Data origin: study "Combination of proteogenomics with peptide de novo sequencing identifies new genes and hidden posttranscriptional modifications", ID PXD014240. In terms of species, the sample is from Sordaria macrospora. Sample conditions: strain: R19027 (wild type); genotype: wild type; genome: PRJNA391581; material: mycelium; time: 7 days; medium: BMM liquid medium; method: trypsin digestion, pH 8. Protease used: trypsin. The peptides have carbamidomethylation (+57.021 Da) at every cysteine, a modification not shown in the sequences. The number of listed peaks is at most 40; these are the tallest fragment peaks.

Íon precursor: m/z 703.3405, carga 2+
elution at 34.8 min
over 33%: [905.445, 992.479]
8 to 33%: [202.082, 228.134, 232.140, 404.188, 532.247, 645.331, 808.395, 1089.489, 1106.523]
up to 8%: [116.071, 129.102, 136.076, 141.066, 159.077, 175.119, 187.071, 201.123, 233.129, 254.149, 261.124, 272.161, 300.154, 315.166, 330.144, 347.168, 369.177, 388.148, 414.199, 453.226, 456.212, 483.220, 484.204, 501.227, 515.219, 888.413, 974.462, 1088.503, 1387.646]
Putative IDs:
1. ADINSPYLQGDGR (confident)
Calculated mass: 1404.6634 Da; Precursor error: +2.2 ppm; Cleavages seen: 11 of 12; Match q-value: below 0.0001; Neutral mass: 1404.666 Da; Residues the ladder does not order: A1-D2
Peak annotations:
  905.445 y(8)
  992.479 y(9)
  1106.523 y(10)
  232.140 y(2)
  404.188 y(4)
  532.247 y(5)
  645.331 y(6)
  808.395 y(7)
  228.134 internal IN
  202.082 internal NS
  1089.489 y(10)-NH3
  501.227 b(5)
  453.226 y(8)++
  315.166 internal INS
  300.154 b(3)
  187.071 b(2)
  515.219 y(5)-NH3
  175.119 y(1)
  974.462 y(9)-H2O
  136.076 immonium Y
  483.220 b(5)-H2O
  1088.503 y(10)-H2O
  261.124 internal PY
  888.413 y(8)-NH3
  330.144 y(3)-NH3
  484.204 b(5)-NH3
  414.199 b(4)
  272.161 a(3)
  233.129 internal PY-CO
  159.077 a(2)
  347.168 y(3)